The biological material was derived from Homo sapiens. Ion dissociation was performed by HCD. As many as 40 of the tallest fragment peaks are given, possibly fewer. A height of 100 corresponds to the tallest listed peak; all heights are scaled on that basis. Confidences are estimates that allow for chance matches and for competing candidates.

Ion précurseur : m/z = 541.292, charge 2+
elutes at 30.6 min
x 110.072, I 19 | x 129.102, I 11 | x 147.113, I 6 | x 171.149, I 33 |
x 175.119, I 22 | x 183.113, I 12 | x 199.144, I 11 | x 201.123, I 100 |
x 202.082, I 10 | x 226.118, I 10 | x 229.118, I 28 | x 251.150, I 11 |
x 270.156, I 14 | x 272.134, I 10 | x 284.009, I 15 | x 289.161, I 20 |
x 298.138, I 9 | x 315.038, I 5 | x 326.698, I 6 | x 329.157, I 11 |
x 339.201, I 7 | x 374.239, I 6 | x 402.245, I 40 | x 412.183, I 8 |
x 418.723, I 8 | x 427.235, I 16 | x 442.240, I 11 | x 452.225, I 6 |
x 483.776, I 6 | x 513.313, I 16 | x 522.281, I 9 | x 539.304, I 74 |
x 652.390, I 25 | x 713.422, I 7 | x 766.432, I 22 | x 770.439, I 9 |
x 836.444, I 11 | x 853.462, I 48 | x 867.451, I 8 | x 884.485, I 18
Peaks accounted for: y1 +R 175.119, y2 +N 289.161, y3 +L 402.245, y4 +H 539.304, y4++ 270.156, y5 +L 652.390, y5++ 326.698, y6 +N 766.432, y7 +S 853.462, y7++ 427.235, y8++ +L 483.776, b2 +DL 229.118, y2-NH3 272.134, y4-NH3 522.281, y7-NH3 836.444, y7-NH3++ 418.723, b3-H2O 298.138, b4-H2O 412.183, a2 201.123, internal-SN 202.082, internal-LH 251.150, internal-SNLH 452.225, immonium H 110.072
Top candidate: DLSNLHLNR, 99%
Chemical formula: C45H76N16O15
Intensity explained: 73%
Protein: Mesoderm induction early response protein 2 (MIER2, Q8N344)
Species: Homo sapiens
Neutral mass: 1080.569 Da